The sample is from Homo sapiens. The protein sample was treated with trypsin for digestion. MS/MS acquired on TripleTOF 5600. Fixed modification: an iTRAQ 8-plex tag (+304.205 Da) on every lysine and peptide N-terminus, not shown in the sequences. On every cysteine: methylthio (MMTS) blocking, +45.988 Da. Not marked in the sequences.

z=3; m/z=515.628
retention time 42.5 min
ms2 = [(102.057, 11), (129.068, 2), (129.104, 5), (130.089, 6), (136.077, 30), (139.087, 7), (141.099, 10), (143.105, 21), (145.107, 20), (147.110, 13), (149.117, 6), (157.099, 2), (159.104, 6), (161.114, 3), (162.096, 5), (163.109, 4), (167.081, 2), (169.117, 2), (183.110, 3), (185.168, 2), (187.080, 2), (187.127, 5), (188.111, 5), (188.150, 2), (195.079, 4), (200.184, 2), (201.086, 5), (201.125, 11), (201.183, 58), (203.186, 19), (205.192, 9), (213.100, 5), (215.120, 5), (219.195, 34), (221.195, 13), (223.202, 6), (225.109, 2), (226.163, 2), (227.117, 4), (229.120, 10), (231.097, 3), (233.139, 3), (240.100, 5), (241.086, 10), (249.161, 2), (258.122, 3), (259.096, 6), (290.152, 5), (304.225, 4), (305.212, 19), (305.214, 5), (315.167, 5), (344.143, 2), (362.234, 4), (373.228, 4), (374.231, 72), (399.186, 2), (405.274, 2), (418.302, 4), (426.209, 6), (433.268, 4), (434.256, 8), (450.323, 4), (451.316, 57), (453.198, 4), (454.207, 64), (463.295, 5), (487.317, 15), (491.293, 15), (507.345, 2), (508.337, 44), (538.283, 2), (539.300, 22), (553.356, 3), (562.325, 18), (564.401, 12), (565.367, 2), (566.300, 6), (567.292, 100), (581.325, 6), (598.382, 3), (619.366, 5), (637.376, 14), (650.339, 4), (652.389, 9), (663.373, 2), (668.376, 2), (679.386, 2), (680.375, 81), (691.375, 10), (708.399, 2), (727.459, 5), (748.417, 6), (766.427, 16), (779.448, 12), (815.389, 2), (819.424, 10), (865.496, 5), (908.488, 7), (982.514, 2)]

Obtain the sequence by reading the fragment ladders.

The precursor is at m/z 515.628, its charge is 3+, and its neutral mass is 1543.862 Da.

For the y series, read from the C-terminus and start from water plus a proton (19.018):
y1 451.316: +432.298 = K(+304.21)
y2 508.337: +57.021 = G
y3 637.376: +129.039 = E
y4 766.427: +129.051 = E
y5 865.496: +99.069 = V
Last y ion to whole peptide (MH+): 679.37 = residues left unassigned

b ions read from the N-terminal end; the starting point is a proton (1.007):
b1 454.207: +453.200 = C(+45.99) with the terminal +304.21
b2 567.292: +113.085 = L/I
b3 680.375: +113.083 = L/I
b4 779.448: +99.073 = V
b5 908.488: +129.040 = E
From the final b ion to the full peptide (MH+, water subtracted): 618.37 = a gap that could be K(+304.21) + W

CIIVEEGK is the matched peptide, and its calculated mass is 1543.856 Da. Telling L from I takes more than these masses.

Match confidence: confident
Matched peaks:
226.16 y1++
305.21 whole tag
426.21 a1
451.32 y1
454.21 b1
508.34 y2
539.30 a2
567.29 b2
619.37 y3-H2O
637.38 y3
652.39 a3
680.38 b3
748.42 y4-H2O
766.43 y4
779.45 b4
865.50 y5
908.49 b5